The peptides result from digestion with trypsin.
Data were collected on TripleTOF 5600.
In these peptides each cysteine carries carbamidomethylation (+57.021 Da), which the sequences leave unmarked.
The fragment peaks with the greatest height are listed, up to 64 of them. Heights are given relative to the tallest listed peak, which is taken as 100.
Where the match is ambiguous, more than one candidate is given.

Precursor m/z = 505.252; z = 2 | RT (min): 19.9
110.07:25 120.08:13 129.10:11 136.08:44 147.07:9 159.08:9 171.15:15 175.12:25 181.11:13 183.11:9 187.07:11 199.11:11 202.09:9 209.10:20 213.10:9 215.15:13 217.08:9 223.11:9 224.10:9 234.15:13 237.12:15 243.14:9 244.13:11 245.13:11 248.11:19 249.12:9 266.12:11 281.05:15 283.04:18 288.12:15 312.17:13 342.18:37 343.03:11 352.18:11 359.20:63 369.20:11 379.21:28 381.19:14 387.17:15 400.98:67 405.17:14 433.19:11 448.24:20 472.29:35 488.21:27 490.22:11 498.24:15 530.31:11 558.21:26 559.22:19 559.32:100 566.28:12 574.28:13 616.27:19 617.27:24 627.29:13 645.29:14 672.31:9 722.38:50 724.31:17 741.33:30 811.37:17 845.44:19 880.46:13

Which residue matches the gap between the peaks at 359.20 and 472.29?
Gap: 113.09 | Match: leucine or isoleucine (L/I) | Residue mass: 113.08

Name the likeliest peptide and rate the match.
EGTYSLPSR
Confidence in the match: very strong

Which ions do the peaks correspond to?
y1 175.12 | y3 359.20 | y4 472.29 | y5 559.32 | y6 722.38 | y8 880.46 | b2 187.07 | b3 288.12 | y2-NH3 245.13 | imm Y 136.08